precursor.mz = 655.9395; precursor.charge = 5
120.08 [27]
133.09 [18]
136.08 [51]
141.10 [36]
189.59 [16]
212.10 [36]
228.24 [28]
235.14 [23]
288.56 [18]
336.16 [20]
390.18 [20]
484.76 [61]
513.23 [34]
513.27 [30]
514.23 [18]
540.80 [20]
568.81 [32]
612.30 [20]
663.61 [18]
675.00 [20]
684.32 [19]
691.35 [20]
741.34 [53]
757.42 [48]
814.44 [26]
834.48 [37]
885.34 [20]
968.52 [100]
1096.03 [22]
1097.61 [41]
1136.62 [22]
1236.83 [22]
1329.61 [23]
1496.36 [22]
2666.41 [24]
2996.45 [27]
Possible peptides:
* (cam)-APSAEVEMTAYVILAHVTAQPAPNPEDLKR (confidence 35%)
* another sequence or form (confidence 65%)
Measured neutral mass: 3274.661 Da
Labelled peaks:
120.08 [27] unknown
133.09 [18] unknown
136.08 [51] imm Y
141.10 [36] unknown
189.59 [16] unknown
212.10 [36] unknown
228.24 [28] unknown
235.14 [23] unknown
288.56 [18] unknown
336.16 [20] internal-TAY
390.18 [20] unknown
484.76 [61] y8^2+
513.23 [34] b5
513.27 [30] unknown
514.23 [18] unknown
540.80 [20] unknown
568.81 [32] y10^2+
612.30 [20] b6
663.61 [18] unknown
675.00 [20] unknown
684.32 [19] unknown
691.35 [20] unknown
741.34 [53] b7
757.42 [48] y6
814.44 [26] unknown
834.48 [37] unknown
885.34 [20] unknown
968.52 [100] y8
1096.03 [22] unknown
1097.61 [41] unknown
1136.62 [22] y10
1236.83 [22] unknown
1329.61 [23] unknown
1496.36 [22] unknown
2666.41 [24] unknown
2996.45 [27] unknown

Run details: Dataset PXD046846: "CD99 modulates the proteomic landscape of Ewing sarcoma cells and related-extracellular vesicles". Taxon: Homo sapiens. The study asks how silencing of the surface molecule CD99 changes the proteome of Ewing sarcoma cells and their extracellular vesicles. Stable CD99-silenced (shRNA) and scrambled-control TC-71 cells were compared by label-free proteomics. This deposit holds the vesicle runs: two variants, each with two biological replicates injected twice. Conditions of this sample: strain: TC-71; material: extracellular vesicles from cell culture medium; health: Ewing sarcoma; medium: IMDM with 10% vesicle-depleted fetal bovine serum; time: 24 h conditioning; extract: RIPA lysate, tryptic digest. The digest was prepared with trypsin. The instrument used was Q Exactive.